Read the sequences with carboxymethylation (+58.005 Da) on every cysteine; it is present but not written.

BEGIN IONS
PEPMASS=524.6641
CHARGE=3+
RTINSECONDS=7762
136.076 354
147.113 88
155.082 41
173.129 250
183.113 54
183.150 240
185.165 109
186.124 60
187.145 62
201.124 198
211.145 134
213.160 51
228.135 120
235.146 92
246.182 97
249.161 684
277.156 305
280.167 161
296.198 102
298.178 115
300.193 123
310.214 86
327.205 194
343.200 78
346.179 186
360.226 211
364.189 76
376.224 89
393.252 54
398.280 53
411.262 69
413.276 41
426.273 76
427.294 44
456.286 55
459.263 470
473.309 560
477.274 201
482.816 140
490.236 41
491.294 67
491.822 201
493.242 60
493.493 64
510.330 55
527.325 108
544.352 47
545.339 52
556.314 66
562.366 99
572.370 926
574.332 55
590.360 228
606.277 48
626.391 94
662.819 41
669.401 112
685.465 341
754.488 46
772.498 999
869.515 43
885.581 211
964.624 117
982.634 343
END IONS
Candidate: LYVTIPLSLVLNVK - very high, 99%
Molecular formula: C76H130N16O19
Share of listed intensity explained: 79%
Bond coverage: 11 of 13
Precursor neutral mass: 1570.970 Da
Residues whose order the peaks leave open: L1-Y2, L9-V10
What each peak is: imm. Y at 136.076 | y(1) at 147.113 | internal VT-CO at 173.129 | internal VT-H2O at 183.113 | internal IP-CO at 183.150 | internal LV-CO at 185.165 | internal VT at 201.124 | internal IP at 211.145 | internal LV at 213.160 | internal LN at 228.135 | y(2) at 246.182 | a(2) at 249.161 | b(2) at 277.156 | internal PLS-H2O at 280.167 | internal PLS at 298.178 | internal SLV at 300.193 | internal VLN at 327.205 | y(3)-NH3 at 343.200 | internal YVT-H2O at 346.179 | y(3) at 360.226 | internal YVT at 364.189 | b(3) at 376.224 | internal VTIP at 411.262 | internal LSLV at 413.276 | internal VLNV at 426.273 | y(4)-NH3 at 456.286 | b(4)-H2O at 459.263 | y(4) at 473.309 | b(4) at 477.274 | y(9)-H2O++ at 482.816 | y(9)++ at 491.822 | internal PLSLV at 510.330 | a(5) at 562.366 | b(5) at 590.360 | b(6)-H2O at 669.401 | y(6) at 685.465 | y(7)-H2O at 754.488 | y(7) at 772.498 | b(8)-H2O at 869.515 | y(8) at 885.581 | y(9)-H2O at 964.624 | y(9) at 982.634

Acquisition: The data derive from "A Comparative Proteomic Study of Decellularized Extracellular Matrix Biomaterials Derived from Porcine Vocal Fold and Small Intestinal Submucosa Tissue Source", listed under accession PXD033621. Sample species: Sus scrofa. Protein cleavage by trypsin. Mass spectrometer: Orbitrap Fusion.